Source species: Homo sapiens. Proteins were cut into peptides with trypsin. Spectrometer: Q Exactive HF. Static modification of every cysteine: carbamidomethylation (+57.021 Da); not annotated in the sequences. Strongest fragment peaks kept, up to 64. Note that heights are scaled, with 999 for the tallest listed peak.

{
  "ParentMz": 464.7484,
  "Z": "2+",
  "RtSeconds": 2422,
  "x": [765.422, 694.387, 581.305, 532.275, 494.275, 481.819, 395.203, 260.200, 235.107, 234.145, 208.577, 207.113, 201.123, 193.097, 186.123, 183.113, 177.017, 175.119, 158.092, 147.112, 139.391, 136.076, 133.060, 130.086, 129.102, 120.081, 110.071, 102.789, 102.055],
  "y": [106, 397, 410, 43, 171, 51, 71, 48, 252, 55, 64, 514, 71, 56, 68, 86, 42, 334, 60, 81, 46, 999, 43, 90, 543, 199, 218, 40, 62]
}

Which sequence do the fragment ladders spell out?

Precursor at m/z 464.7484 and 2+, hence neutral mass 927.482 Da.

From a start of water plus a proton (19.018), the y ions read from the C-terminal end:
y1 175.119: +156.101 = R
y3 395.203: +220.084 = a gap (could be G + Y, in either order)
y4 494.275: +99.072 = V
y5 581.305: +87.030 = S
y6 694.387: +113.082 = L/I
y7 765.422: +71.035 = A
Between the last y ion and the whole peptide (MH+): 163.07 = Y

Putting the steps together: YALSV[220.084]R. This is not a full sequence. Leu and Ile weigh the same, so both are written L.

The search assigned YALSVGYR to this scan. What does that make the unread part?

220.084: GY, 220.085 by calculation
The whole peptide comes to 927.481 Da, against 927.482 measured.

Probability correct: 0.99
Marked peaks:
  136.076 immonium Y
  207.113 a2
  581.305 y5
  694.387 y6
  175.119 y1
  235.107 b2
  494.275 y4
  765.422 y7
  183.113 int LS-H2O
  395.203 y3
  201.123 int LS
  158.092 y1-NH3